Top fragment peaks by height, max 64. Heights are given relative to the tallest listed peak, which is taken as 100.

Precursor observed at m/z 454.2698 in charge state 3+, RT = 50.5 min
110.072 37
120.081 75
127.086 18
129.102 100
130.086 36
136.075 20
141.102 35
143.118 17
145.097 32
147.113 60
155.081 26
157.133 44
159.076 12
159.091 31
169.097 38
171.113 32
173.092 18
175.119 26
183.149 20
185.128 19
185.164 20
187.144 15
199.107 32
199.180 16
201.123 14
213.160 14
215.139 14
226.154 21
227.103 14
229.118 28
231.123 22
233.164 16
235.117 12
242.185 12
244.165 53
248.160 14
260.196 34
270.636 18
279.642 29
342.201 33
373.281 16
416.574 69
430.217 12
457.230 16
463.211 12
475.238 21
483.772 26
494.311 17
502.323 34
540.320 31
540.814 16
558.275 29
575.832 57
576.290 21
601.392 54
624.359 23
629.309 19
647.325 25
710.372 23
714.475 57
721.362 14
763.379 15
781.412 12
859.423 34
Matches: {"LPALTVH[Carbamidomethyl]VTQPK": "70%"}
Precursor neutral mass: 1359.788 Da
Peak annotations:
147.11 → y1
244.17 → y2
483.77 → y8^2+
575.83 → y10^2+
624.36 → y11^2+
416.57 → y11^3+
129.10 → y1-H2O
130.09 → y1-NH3
226.15 → y2-H2O
183.15 → a2
110.07 → H immonium

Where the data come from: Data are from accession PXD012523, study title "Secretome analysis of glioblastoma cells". Source organism: Homo sapiens. Protein cleavage by trypsin. MS instrument: Q Exactive | fragmentation: HCD.